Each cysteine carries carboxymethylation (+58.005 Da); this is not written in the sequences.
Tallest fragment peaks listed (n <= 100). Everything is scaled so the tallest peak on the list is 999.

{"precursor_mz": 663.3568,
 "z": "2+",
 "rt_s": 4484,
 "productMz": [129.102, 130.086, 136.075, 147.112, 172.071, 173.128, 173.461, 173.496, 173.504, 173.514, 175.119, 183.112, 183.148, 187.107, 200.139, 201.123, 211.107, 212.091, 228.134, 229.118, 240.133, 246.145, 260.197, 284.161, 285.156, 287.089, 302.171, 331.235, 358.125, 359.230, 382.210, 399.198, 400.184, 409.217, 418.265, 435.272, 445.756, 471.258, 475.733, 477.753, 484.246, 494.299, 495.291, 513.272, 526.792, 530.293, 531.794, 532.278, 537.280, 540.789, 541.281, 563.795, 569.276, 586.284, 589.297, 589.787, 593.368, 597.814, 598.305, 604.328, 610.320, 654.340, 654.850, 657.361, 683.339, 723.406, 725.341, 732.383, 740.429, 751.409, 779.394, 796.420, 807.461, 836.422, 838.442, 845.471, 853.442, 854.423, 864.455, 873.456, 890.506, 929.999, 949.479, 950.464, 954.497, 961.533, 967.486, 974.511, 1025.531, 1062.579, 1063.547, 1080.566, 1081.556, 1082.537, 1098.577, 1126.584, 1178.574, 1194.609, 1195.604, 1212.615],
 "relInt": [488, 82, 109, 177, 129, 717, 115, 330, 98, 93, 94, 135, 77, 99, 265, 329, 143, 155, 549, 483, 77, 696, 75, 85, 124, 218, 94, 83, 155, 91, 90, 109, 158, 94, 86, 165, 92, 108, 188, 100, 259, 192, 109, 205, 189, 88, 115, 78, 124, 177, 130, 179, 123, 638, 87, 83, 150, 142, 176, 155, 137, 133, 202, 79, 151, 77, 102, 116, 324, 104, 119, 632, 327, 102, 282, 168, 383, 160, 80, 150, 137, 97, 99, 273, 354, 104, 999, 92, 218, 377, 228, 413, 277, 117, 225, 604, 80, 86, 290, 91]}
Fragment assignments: y2 +NL = 246.145; y3 +I = 359.230; y5 +GN = 530.293; y7 +PI = 740.429; y10 +KDD = 1098.577; y11 +N = 1212.615; b2 +LN = 228.134; b4 +KD = 471.258; b5 +D = 586.284; b6 +P = 683.339; b7 +I = 796.420; b8 +G = 853.442; b9 +N = 967.486; b9(2+) = 484.246; b10 +I = 1080.566; b10(2+) = 540.789; b11 +N = 1194.609; b11(2+) = 597.814; y2-NH3 = 229.118; y5-NH3 = 513.272; y7-NH3 = 723.406; y10-NH3 = 1081.556; y10-NH3(2+) = 541.281; y11-NH3 = 1195.604; y11-NH3(2+) = 598.305; b2-NH3 = 211.107; b7-NH3 = 779.394; b8-NH3 = 836.422; b9-H2O = 949.479; b9-NH3 = 950.464; b9-NH3(2+) = 475.733; b10-NH3 = 1063.547; b10-NH3(2+) = 532.278; b11-NH3(2+) = 589.297; a2 = 200.139; prec-NH3(2+) = 654.850; int(GN) = 172.071; int(IGN) = 285.156; int(PIGN) = 382.210; int(GNIN) = 399.198; int(PIGNI) = 495.291
Proposed sequence: LNKDDPIGNINL (prob. 99%)
Calculated mass: 1324.6987 Da; Error: +0.3 ppm; Protein match: Actinin alpha 2 (ACTN2, A0A8D1QD64); Residues: 203-214; Organism: Sus scrofa; Residues the ladder does not order: K3-D4

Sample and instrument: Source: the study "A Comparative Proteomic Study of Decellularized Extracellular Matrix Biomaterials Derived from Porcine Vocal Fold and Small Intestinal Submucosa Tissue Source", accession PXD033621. Sample organism: Sus scrofa. Sample details: material: vocal fold; treatment: decellularized. Proteins were digested with trypsin. Acquisition was done on Orbitrap Fusion.